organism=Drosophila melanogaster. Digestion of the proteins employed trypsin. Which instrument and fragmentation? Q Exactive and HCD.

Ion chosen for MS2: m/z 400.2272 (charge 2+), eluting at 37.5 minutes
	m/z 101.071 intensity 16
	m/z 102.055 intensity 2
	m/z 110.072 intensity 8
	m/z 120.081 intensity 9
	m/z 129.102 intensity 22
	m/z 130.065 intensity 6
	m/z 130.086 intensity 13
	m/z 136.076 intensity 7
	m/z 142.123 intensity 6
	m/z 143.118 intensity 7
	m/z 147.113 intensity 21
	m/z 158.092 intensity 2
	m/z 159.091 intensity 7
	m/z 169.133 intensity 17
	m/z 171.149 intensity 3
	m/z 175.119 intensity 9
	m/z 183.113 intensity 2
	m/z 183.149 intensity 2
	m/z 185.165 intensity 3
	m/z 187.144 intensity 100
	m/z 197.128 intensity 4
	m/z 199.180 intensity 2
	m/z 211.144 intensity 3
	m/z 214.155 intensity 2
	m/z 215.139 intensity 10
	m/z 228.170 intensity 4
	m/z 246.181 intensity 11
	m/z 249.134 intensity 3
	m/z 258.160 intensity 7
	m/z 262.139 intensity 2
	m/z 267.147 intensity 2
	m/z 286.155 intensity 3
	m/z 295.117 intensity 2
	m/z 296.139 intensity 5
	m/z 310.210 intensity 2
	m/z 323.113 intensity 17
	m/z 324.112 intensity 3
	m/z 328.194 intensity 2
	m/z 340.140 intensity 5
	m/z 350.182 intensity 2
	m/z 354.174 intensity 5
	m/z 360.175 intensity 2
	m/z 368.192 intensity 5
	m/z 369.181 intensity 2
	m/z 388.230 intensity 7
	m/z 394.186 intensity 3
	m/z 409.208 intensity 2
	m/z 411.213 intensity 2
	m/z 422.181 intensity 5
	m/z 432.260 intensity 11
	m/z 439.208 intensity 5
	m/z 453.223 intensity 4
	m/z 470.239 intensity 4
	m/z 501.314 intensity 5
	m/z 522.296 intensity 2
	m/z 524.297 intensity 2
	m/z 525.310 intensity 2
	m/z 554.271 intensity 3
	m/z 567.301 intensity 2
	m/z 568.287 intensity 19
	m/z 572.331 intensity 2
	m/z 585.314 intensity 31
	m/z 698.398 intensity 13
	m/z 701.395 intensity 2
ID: TRVPMVP 45%
Explained peaks: {"197.128": "y2-H2O", "215.139": "y2", "258.160": "b2", "567.301": "b5-H2O", "568.287": "b5-NH3", "585.314": "b5", "698.398": "y6"}